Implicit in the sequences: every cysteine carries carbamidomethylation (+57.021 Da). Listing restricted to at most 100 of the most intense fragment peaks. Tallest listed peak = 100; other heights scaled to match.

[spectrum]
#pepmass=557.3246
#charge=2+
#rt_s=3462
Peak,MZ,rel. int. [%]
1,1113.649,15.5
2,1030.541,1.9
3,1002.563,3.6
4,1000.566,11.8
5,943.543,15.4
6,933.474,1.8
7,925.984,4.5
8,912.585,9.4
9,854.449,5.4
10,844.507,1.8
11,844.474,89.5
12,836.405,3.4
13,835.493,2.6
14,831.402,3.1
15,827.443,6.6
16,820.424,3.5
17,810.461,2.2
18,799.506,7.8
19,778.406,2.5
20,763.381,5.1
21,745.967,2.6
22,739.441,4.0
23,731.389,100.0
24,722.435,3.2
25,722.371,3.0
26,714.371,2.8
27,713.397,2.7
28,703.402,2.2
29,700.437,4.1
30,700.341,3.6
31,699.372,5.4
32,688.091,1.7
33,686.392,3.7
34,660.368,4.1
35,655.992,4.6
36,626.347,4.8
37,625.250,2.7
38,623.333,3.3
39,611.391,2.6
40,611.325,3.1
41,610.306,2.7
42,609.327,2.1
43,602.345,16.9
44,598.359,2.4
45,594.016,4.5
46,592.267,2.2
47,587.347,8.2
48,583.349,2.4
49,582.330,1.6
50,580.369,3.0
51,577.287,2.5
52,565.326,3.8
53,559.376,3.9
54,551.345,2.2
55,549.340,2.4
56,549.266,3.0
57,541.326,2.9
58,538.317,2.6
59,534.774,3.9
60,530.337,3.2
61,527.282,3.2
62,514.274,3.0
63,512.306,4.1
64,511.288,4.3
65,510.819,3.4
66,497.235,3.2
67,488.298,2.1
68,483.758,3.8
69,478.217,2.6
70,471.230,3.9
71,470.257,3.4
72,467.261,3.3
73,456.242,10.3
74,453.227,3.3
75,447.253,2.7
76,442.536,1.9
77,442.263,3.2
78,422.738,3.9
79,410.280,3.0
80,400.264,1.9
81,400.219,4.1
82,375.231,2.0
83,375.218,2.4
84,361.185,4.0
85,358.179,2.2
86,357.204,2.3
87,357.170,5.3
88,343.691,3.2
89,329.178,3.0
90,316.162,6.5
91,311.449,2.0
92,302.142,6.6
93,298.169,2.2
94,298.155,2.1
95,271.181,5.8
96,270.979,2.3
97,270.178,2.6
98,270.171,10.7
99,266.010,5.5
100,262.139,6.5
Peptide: LGVIENLLDK, probability 99%
Modifications: none
Molecular formula: C50H88N12O16
Precursor mass error: -8.5 ppm
Cleavages seen: 8 of 9
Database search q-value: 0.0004
Stretches of unproven order: D9-K10
Fragment matches: y2+ 262.139, y3+ 375.218, y5+ 602.345, y6+ 731.389, y7+ 844.474, y7++ 422.738, y8+ 943.543, y9+ 1000.566, b3+ 270.178, b5+ 512.306, b6+ 626.347, b7+ 739.441, y6-NH3+ 714.371, y7-NH3+ 827.443, b6-NH3+ 609.327, b8-NH3+ 835.493, precursor+ 1113.649, int. VIEN 456.242, int. IENL 470.257

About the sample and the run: Protein digestion was performed with trypsin.